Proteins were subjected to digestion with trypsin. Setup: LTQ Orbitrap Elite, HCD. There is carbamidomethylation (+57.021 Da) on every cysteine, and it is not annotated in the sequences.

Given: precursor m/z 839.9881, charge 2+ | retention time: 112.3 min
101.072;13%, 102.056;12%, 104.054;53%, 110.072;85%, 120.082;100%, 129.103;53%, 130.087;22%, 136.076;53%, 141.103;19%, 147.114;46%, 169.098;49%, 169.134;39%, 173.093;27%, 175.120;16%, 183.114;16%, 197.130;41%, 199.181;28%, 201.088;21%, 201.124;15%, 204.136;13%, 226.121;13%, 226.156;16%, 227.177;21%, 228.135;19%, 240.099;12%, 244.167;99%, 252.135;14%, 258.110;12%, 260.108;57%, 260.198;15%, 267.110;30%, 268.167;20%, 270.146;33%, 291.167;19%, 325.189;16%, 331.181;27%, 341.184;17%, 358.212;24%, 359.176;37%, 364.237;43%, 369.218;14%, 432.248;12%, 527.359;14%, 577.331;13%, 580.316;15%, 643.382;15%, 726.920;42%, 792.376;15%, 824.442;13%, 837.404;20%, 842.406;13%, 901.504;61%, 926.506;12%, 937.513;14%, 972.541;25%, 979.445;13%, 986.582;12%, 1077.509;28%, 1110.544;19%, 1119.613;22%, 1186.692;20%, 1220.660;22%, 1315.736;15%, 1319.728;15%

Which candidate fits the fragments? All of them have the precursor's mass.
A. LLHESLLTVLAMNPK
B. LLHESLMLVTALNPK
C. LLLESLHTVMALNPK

B, that is, LLHESLMLVTALNPK.

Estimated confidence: almost certain
Peak annotations:
147.114 → y1
244.167 → y2
358.212 → y3
643.382 → y6
986.582 → y9
1186.692 → y11
1315.736 → y12
227.177 → b2
364.237 → b3
580.316 → b5
824.442 → b7
937.513 → b8
129.103 → y1-18
130.087 → y1-17
226.156 → y2-18
341.184 → y3-17
199.181 → a2
325.189 → int(LNP)
102.056 → imm. E
104.054 → imm. M
110.072 → imm. H
Probable co-eluting peptide: AGMVVTFAPAGVTTEVK, 2+, precursor 839.45. Ions: b3 260.108, b4 359.176, y9 901.504, y10 972.541, y11 1119.613, y12 1220.660, y13 1319.728